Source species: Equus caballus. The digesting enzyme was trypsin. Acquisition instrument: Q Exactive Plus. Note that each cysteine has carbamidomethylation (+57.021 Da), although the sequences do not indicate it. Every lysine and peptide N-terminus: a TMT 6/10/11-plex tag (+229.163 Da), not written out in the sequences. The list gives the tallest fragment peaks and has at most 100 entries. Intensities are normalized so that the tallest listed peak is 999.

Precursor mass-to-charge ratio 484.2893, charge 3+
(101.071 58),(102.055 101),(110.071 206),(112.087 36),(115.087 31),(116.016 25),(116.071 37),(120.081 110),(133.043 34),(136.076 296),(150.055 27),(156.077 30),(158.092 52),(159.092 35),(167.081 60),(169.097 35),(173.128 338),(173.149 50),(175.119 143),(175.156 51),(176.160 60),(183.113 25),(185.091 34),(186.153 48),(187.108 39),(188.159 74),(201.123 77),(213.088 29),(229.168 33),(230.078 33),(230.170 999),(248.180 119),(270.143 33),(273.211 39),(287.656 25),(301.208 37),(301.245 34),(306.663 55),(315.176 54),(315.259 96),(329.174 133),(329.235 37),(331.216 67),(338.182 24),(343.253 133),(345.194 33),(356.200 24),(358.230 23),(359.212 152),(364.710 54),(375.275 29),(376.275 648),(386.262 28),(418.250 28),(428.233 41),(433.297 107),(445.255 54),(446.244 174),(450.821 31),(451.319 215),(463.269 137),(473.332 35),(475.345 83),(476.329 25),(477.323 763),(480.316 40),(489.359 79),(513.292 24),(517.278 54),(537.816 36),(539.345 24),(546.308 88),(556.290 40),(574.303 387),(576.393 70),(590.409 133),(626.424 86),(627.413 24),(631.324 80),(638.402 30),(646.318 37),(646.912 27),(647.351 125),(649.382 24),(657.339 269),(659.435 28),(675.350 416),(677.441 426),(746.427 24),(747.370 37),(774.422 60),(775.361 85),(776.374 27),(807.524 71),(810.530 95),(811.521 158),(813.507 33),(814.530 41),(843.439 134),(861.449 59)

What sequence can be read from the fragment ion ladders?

Precursor (3+) at m/z 484.2893: neutral mass 1449.846 Da.

From the C-terminus, the y series, with water plus one proton (19.018) as its origin:
y1 376.275: +357.257 = K(+229.16)
y2 477.323: +101.048 = T
y3 590.409: +113.086 = L/I
y4 677.441: +87.032 = S
How far from the last y ion to MH+? 773.41 = a gap of unknown composition

The b-ion series, read from the N-terminus, with a start of 1.007 (one proton):
b1 359.212: +358.205 = E with the terminal +229.16
b2 446.244: +87.032 = S
b3 574.303: +128.059 = Q
b4 675.350: +101.047 = T
b5 774.422: +99.072 = V
b6 861.449: +87.027 = S
Beyond the last b ion, up to the whole peptide (MH+, less water): 571.39 = a gap of unknown composition

The sequence assigned to this spectrum is ESQTVSITK, and its computed mass is 1449.844 Da. Telling L from I takes more than these masses.

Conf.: confident
What each peak is: 101.071 immonium Q, 102.055 immonium E, 230.170 intact tag, 331.216 a1, 359.212 b1, 376.275 y1, 418.250 a2, 428.233 b2-H2O, 446.244 b2, 477.323 y2, 537.816 y8-H2O²⁺, 546.308 a3, 556.290 b3-H2O, 574.303 b3, 590.409 y3, 647.351 a4, 657.339 b4-H2O, 675.350 b4, 677.441 y4, 746.427 a5, 774.422 b5, 843.439 b6-H2O, 861.449 b6